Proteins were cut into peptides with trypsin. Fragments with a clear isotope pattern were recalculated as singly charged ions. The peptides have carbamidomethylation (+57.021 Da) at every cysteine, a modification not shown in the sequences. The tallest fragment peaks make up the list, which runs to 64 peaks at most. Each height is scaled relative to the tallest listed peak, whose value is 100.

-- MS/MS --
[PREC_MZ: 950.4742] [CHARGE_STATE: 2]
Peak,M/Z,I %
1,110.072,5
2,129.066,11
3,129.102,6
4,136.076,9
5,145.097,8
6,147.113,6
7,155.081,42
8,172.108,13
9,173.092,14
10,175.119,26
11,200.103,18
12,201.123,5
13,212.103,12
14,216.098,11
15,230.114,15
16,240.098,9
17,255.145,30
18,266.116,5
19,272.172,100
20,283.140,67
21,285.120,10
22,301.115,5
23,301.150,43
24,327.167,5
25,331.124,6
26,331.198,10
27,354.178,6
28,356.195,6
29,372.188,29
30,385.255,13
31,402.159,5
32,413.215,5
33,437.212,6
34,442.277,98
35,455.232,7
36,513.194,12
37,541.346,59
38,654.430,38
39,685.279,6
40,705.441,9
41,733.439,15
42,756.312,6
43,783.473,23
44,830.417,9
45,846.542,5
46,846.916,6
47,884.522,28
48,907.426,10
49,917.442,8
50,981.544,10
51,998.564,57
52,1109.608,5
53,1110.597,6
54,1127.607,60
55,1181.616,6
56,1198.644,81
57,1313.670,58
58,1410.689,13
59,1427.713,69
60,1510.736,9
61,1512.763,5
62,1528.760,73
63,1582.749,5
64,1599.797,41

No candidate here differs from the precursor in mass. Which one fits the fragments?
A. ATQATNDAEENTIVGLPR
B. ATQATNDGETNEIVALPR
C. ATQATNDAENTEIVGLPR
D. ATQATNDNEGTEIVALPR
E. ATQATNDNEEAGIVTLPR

Option: C; peptide: ATQATNDAENTEIVGLPR. b and y ions with a match: 16 for A, 11 for B, 18 for C, 11 for D and 11 for E.

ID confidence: 99%
Fragment matches:
a2	145.097
b2-H2O	155.081
internal-QA-CO	172.108
b2	173.092
y1	175.119
internal-QA	200.103
internal-TQ-H2O	212.103
internal-TN	216.098
internal-TQ	230.114
y2-NH3	255.145
y2	272.172
b3-H2O	283.140
internal-NDA	301.115
b3	301.150
internal-TND	331.124
b4-H2O	354.178
b4	372.188
y3	385.255
y4	442.277
y5	541.346
y6	654.430
b7-NH3	685.279
b8-NH3	756.312
y7	783.473
y8	884.522
y9-NH3	981.544
y9	998.564
y10	1127.607
y11-NH3	1181.616
y11	1198.644
y12	1313.670
y13-NH3	1410.689
y13	1427.713
y14	1528.760
y15	1599.797